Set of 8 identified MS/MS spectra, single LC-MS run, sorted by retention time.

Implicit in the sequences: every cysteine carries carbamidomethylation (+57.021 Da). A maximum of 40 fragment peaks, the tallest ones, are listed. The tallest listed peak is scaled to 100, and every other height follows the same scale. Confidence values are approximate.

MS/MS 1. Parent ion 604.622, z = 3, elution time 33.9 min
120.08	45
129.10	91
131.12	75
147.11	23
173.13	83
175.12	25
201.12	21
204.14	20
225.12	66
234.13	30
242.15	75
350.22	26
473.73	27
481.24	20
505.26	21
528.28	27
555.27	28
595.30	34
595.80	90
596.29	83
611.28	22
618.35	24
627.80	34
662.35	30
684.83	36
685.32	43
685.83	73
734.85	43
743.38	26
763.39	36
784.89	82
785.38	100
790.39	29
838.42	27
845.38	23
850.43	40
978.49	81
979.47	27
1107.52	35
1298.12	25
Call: LQTVDFEQSTEETRK selected as M+1
Probability correct: 90%
Other candidates: none close
Chemical formula: C76H123N21O30
Species: Homo sapiens
Neutral mass: 1810.844 Da (M+1 peak)
Matched peaks: imm F 120.08, y1-H2O 129.10, y1 147.11, b2-NH3 225.12, b2 242.15, y8-NH3++ 481.24, y10++ 627.80, y5 662.35, y11++ 685.32, y11++ isotope 685.83, y12++ 734.85, y6 763.39, y13++ 785.38, y7 850.43, y8 978.49, y9 1107.52

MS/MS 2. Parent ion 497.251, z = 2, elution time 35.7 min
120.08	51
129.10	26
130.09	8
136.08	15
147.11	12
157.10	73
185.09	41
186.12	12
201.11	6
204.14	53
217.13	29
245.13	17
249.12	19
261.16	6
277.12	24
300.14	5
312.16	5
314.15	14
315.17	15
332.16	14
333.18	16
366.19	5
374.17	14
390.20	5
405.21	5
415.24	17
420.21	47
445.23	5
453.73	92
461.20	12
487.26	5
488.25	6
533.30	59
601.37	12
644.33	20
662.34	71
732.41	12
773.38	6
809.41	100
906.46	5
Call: SPFQ[Deamidated]LSEGK
Probability correct: 99%
Other candidates: none close
Chemical formula: C44H68N10O16
Species: Homo sapiens
Neutral mass: 992.487 Da
Matched peaks: imm F 120.08, y1-H2O 129.10, y1-NH3 130.09, y1 147.11, a2 157.10, b2 185.09, y2-H2O 186.12, y2 204.14, internal PF-CO 217.13, internal PF 245.13, internal FQ[Deamidated]-CO 249.12, internal FQ[Deamidated] 277.12, b3-H2O 314.15, y3-H2O 315.17, b3 332.16, y3 333.18, internal PFQ[Deamidated] 374.17, internal FQ[Deamidated]L 390.20, y7++ 405.21, y4 420.21, y8++ 453.73, b4 461.20, internal PFQ[Deamidated]L 487.26, y5 533.30, y6-H2O 644.33, y6 662.34, y7 809.41, y8 906.46

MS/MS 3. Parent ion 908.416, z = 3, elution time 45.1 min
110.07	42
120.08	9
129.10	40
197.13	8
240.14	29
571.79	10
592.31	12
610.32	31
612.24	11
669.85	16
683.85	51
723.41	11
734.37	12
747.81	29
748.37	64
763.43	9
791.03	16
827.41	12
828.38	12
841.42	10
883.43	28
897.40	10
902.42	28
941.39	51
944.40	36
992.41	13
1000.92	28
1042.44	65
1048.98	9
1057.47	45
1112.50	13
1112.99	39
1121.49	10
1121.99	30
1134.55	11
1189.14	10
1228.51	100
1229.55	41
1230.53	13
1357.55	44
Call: [Gln->pyro-Glu]-QIEKQLNSGTFHEWTSSSNMMER
Probability correct: 90%
Other candidates: none close
Chemical formula: C115H175N33O40S2
Species: Homo sapiens
Neutral mass: 2722.226 Da
Matched peaks: imm H 110.07, imm F 120.08, a2 197.13, b5-H2O 592.31, b5 610.32, b12++ 683.85, b6 723.41, y12++ 747.81, b13++ 748.37, b14++ 841.42, precursor-H2O+++ 902.42, y8 941.39, y17-NH3++ 992.41, y17++ 1000.92, y9 1042.44, y18++ 1057.47, y19-H2O++ 1112.50, y19-NH3++ 1112.99, y19++ 1121.49, y10 1228.51, y11 1357.55

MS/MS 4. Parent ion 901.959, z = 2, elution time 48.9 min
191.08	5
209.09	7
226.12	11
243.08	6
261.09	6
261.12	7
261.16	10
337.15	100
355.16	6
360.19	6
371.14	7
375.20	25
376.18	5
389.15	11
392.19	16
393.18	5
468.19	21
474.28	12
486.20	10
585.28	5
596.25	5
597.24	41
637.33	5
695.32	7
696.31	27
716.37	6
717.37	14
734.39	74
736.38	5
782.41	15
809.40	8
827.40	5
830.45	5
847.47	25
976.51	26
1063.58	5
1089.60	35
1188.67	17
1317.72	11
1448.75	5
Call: EPQMQ[Deamidated]VLELPYVNNK
Probability correct: 99%
Other candidates: none close
Chemical formula: C80H127N19O26S
Species: Homo sapiens
Neutral mass: 1801.903 Da
Matched peaks: b2-H2O 209.09, internal PQ 226.12, internal MQ[Deamidated] 261.09, internal PY 261.12, y2 261.16, b3-H2O 337.15, b3 355.16, internal PYV 360.19, y3 375.20, internal QMQ[Deamidated] 389.15, b4-H2O 468.19, b4 486.20, internal PQMQ[Deamidated]V 585.28, b5-H2O 597.24, y5 637.33, b6-H2O 696.31, y12-NH3++ 716.37, y6-NH3 717.37, y6 734.39, b7-H2O 809.40, b7 827.40, y7-NH3 830.45, y7 847.47, y8 976.51, y9 1089.60, y10 1188.67, y11 1317.72, y12 1448.75

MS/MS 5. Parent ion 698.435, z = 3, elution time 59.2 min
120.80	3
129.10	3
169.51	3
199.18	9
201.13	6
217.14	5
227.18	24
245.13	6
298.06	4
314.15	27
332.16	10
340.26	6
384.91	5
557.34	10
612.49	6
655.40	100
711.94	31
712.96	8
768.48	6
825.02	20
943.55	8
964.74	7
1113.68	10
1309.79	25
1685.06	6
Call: LSMIILLPVGIANLKQIEK
Probability correct: 90%
Other candidates: none close
Chemical formula: C97H173N23O25S
Species: Homo sapiens
Neutral mass: 2092.283 Da
Matched peaks: y1-H2O 129.10, internal II-CO 199.18, b2 201.13, internal MI-CO 217.14, internal II 227.18, internal MI 245.13, b3-H2O 314.15, b3 332.16, internal IIL 340.26, y10++ 557.34, y12++ 655.40, y13++ 711.94, y14++ 768.48, y15++ 825.02, y8 943.55, y10 1113.68, y12 1309.79

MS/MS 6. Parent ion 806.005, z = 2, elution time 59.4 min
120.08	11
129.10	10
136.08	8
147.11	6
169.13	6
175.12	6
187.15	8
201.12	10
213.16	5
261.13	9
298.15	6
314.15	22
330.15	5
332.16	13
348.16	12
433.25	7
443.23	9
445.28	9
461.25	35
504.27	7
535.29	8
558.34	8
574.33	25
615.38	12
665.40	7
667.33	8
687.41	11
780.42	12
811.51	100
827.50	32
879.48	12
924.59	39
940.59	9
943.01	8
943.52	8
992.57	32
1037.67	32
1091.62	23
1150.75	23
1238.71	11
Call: LSM[Oxidation]IILLPVGIANLK
Probability correct: 99%
Other candidates: none close
Chemical formula: C75H135N17O19S
Species: Homo sapiens
Neutral mass: 1609.995 Da
Matched peaks: y1-H2O 129.10, y1 147.11, b2 201.12, internal M[Oxidation]I 261.13, b3-H2O 330.15, b3 348.16, a4 433.25, b4-H2O 443.23, y4 445.28, b4 461.25, b5 574.33, y6 615.38, b6 687.41, y8 811.51, y9 924.59, y10 1037.67, y11 1150.75

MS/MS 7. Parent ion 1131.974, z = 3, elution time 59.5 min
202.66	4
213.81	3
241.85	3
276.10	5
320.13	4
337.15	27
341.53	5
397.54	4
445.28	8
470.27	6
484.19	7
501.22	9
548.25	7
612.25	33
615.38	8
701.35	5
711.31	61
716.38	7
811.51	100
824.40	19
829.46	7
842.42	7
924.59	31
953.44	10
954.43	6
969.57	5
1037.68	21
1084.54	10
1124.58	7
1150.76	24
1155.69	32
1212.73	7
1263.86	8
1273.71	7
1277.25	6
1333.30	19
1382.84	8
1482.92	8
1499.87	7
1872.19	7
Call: EPQM[Oxidation]QVLELPYVNNKLSMIILLPVGIANLK
Probability correct: 90%
Other candidates: none close
Chemical formula: C155H261N37O43S2
Species: Homo sapiens
Neutral mass: 3392.900 Da
Matched peaks: internal QM[Oxidation] 276.10, b3-H2O 337.15, y4 445.28, b4-H2O 484.19, internal PQM[Oxidation]Q 501.22, b5-H2O 612.25, y6 615.38, b6-H2O 711.31, internal PYVNNK 716.38, y8 811.51, b7-H2O 824.40, b7 842.42, y9 924.59, b8-H2O 953.44, b8-NH3 954.43, y10 1037.68, b9 1084.54, y11 1150.76, y21++ 1155.69, y12 1263.86, y24++ 1333.30, y25++ 1382.84

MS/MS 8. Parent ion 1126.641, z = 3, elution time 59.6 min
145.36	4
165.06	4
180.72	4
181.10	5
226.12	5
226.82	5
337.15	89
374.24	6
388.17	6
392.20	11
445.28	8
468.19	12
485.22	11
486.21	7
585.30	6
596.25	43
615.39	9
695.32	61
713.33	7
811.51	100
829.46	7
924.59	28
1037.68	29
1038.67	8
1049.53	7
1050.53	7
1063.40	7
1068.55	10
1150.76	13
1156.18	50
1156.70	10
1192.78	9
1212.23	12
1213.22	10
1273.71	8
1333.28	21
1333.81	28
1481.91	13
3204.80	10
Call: EPQMQVLELPYVNNKLSMIILLPVGIANLK
Probability correct: 90%
Other candidates: none close
Chemical formula: C155H261N37O42S2
Species: Homo sapiens
Neutral mass: 3376.901 Da
Matched peaks: internal PQ 226.12, b3-H2O 337.15, y3 374.24, internal QMQ 388.17, y4 445.28, b4-H2O 468.19, internal PQMQ 485.22, b4 486.21, b5-H2O 596.25, y6 615.39, b6-H2O 695.32, b6 713.33, y8 811.51, y9 924.59, y10 1037.68, b18-NH3++ 1049.53, b9-H2O 1050.53, b9 1068.55, y11 1150.76, y22++ 1212.23, y24++ 1333.28, y14 1481.91

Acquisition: Material from Homo sapiens was analysed. Proteolysis: trypsin. These are HCD spectra.